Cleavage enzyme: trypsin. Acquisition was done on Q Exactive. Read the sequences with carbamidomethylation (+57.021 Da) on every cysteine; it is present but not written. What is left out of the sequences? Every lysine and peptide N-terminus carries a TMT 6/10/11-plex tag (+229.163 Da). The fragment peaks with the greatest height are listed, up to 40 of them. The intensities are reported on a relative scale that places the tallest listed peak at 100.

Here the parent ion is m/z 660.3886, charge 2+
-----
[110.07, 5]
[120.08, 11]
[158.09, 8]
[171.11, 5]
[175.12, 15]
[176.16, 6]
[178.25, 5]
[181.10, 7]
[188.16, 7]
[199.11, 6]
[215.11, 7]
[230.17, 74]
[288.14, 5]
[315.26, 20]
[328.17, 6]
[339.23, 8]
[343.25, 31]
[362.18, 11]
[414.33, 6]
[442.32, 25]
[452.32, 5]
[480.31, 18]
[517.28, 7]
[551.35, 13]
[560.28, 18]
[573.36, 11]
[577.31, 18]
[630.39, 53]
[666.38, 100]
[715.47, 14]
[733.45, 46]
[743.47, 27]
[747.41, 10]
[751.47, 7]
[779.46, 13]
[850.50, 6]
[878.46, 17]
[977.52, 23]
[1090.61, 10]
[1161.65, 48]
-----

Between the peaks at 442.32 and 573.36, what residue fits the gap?
The gap comes to 131.04. The residue that fits is methionine (M), residue mass 131.04.

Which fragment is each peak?
175.12 is y1, 577.31 is y5, 747.41 is y7, 878.46 is y8, 977.52 is y9, 343.25 is b1, 442.32 is b2, 573.36 is b3, 630.39 is b4, 743.47 is b5, 158.09 is y1-NH3, 215.11 is y2-NH3, 362.18 is y3-NH3, 560.28 is y5-NH3, 315.26 is a1, 414.33 is a2, 715.47 is a5, 171.11 is internal GI, 181.10 is internal PT-H2O, 199.11 is internal PT, 288.14 is internal VMG, 120.08 is imm(F), 230.17 is whole tag

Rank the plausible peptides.
LVMGIPTFGR
Assignment confidence: 99%
Also possible: none